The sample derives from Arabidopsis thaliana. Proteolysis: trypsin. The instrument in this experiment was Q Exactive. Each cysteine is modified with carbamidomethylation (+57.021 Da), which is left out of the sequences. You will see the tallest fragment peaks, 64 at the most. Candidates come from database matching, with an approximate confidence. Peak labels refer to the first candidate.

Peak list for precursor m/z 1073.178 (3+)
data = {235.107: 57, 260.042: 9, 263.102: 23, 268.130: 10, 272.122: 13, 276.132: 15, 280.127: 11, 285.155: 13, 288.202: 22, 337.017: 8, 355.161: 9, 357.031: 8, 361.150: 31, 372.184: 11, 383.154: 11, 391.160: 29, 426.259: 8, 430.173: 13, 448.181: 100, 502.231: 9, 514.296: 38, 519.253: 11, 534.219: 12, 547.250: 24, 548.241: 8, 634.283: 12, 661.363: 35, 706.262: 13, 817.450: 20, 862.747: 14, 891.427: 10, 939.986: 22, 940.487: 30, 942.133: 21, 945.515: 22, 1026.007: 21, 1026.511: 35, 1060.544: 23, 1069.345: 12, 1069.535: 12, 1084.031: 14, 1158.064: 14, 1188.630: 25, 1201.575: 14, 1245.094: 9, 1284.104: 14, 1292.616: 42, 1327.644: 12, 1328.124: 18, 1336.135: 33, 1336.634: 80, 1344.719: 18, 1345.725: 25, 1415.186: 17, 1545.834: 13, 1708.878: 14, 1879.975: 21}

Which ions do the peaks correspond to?
288.202 (y2), 514.296 (y4), 661.363 (y5), 817.450 (y7), 945.515 (y8), 1060.544 (y9), 1188.630 (y10), 1344.719 (y12), 939.986 (y17^2+), 1026.007 (y19^2+), 1292.616 (y24^2+), 1336.135 (y25^2+), 263.102 (b2), 391.160 (b3), 448.181 (b4), 547.250 (b5), 634.283 (b6), 1284.104 (y24-NH3^2+), 430.173 (b4-H2O), 235.107 (a2), 519.253 (a5), 272.122 (internal-SPS), 276.132 (internal-FQ), 285.155 (internal-QGV), 372.184 (internal-KDQ), 534.219 (internal-PSSFD), 940.487 (y17^2+ 13C), 1026.511 (y19^2+ 13C), 1336.634 (y25^2+ 13C), 1345.725 (y12 13C)

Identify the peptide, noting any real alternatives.
DFQGVSPSSFDGN(+0.98)GNYSIGVKDQGVFPEIR, 0.90; or DFQGVSPSSFDGNGN(+0.98)YSIGVKDQGVFPEIR, 0.05

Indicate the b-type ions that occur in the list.
b2, b3, b4, b5 and b6.

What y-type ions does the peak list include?
y2, y4, y5, y7, y8, y9, y10, y12, y17, y19, y24 and y25.